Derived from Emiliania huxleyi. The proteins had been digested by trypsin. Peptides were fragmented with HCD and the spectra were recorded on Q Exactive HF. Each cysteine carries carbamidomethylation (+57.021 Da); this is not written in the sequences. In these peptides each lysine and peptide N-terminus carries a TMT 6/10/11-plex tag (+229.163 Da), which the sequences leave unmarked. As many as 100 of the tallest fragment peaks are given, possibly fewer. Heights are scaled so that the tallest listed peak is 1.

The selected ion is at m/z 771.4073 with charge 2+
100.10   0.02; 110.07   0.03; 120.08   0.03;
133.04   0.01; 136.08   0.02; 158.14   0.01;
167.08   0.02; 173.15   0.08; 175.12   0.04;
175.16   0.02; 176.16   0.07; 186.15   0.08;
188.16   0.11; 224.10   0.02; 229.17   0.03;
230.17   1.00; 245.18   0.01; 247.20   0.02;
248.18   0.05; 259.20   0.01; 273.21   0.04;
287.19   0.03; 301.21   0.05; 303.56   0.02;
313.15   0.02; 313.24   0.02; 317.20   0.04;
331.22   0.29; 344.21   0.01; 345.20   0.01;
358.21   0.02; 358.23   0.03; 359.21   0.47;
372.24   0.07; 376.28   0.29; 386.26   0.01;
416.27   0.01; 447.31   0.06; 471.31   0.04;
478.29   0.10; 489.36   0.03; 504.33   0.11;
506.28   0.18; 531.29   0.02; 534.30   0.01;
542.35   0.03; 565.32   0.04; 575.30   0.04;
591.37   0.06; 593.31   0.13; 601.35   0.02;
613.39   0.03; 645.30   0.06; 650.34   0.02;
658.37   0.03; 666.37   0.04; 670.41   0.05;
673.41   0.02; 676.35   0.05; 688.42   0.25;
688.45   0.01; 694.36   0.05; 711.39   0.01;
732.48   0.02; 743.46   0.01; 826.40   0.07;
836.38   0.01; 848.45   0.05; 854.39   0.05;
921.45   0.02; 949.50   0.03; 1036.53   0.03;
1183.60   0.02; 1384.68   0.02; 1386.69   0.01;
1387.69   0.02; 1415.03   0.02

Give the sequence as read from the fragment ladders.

The precursor at m/z 771.4073, charge 2+, has a neutral mass of 1540.800 Da.

y ladder, starting at 19.018 for water plus a proton, read from the C-terminus:
y1 376.28: +357.26 = K(+229.16)
y2 447.31: +71.03 = A
y3 504.33: +57.02 = G
y4 591.37: +87.04 = S
y5 688.42: +97.05 = P
y6 848.45: +160.03 = C(+57.02)
y7 949.50: +101.05 = T
y8 1036.53: +87.03 = S
y9 1183.60: +147.07 = F
What remains between the final y ion and the whole peptide (MH+)? 358.21 = E with the terminal +229.16

b series from the N-terminal end, starting value H+ (1.007):
b1 359.21: +358.20 = E with the terminal +229.16
b2 506.28: +147.07 = F
b3 593.31: +87.03 = S
b4 694.36: +101.05 = T
b5 854.39: +160.03 = C(+57.02)

The matching sequence is EFSTCPSGAK, which has a calculated mass of 1540.796 Da.

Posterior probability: 99%
Fragment assignments: 120.08 = Imm-F; 133.04 = Imm-C(cam); 230.17 = cleaved tag; 313.15 = PSGA internal; 331.22 = a1+; 359.21 = b1+; 376.28 = y1+; 447.31 = y2+; 478.29 = a2+; 504.33 = y3+; 506.28 = b2+; 565.32 = a3+; 575.30 = b3-H2O+; 591.37 = y4+; 593.31 = b3+; 666.37 = a4+; 670.41 = y5-H2O+; 676.35 = b4-H2O+; 688.42 = y5+; 694.36 = b4+; 826.40 = a5+; 836.38 = b5-H2O+; 848.45 = y6+; 854.39 = b5+; 949.50 = y7+; 1036.53 = y8+; 1183.60 = y9+